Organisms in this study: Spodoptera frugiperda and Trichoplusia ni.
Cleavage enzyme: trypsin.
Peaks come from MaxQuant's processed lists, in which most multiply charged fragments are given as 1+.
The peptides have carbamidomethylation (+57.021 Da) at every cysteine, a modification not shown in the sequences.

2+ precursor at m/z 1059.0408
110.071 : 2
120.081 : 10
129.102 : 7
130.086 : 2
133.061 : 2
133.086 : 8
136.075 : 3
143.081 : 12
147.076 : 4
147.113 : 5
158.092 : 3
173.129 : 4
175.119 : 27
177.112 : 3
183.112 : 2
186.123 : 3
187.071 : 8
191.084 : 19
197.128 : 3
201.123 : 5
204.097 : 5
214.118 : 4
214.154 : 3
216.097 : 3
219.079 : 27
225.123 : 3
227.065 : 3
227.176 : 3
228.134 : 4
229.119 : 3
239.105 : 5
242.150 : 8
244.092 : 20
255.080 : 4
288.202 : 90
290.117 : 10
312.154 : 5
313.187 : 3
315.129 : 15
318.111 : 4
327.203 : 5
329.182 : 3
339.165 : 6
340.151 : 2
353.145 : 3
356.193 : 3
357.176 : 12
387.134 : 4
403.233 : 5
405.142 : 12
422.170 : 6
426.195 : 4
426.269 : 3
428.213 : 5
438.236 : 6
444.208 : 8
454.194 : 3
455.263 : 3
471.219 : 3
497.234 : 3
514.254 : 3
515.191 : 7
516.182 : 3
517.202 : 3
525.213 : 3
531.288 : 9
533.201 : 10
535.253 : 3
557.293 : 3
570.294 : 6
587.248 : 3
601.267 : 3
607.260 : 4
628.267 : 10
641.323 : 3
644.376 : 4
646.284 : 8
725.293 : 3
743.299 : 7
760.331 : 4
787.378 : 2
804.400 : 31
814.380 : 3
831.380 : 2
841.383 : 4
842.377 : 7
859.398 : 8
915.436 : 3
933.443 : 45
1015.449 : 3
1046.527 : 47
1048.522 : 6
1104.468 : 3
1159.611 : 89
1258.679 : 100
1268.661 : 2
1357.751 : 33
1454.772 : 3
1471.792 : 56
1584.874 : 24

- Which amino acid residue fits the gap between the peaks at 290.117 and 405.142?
  Observed 115.025, residue mass 115.027, matched to aspartate (D).

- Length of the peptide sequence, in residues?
  18 residues in total.

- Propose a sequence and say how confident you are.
  SMADQLNVVLLECIQDLR, 0.99

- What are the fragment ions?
  158.09 y1-NH3; 175.12 y1; 186.12 int. NV-CO; 187.07 int. AD; 191.08 a2; 201.12 int. DL-CO; 214.12 int. NV; 214.15 int. QL-CO; 216.10 int. DQ-CO; 219.08 b2; 227.18 int. LL; 228.13 int. LN; 229.12 int. DL; 242.15 int. QL; 244.09 int. DQ; 288.20 y2; 290.12 b3; 313.19 int. NVV; 315.13 int. ADQ; 318.11 int. MAD; 327.20 int. LNV; 356.19 int. QLN; 357.18 int. DQL; 387.13 b4-H2O; 403.23 y3; 405.14 b4; 426.27 int. LNVV; 428.21 int. ADQL; 455.26 int. QLNV; 471.22 int. DQLN; 515.19 b5-H2O; 517.20 int. CIQD; 531.29 y4; 533.20 b5; 644.38 y5; 646.28 b6; 743.30 b7-NH3; 760.33 b7; 787.38 y6-NH3; 804.40 y6; 841.38 b8-H2O; 842.38 b8-NH3; 859.40 b8; 915.44 y7-H2O; 933.44 y7; 1046.53 y8; 1159.61 y9; 1258.68 y10; 1357.75 y11; 1454.77 y12-NH3; 1471.79 y12; 1584.87 y13

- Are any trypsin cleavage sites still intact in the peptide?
  There are none.

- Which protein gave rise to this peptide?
  SFRICE_005946 (SFRICE_005946, A0A2H1VB58, Spodoptera frugiperda), residues 527 to 544 (shared; other genes: 1).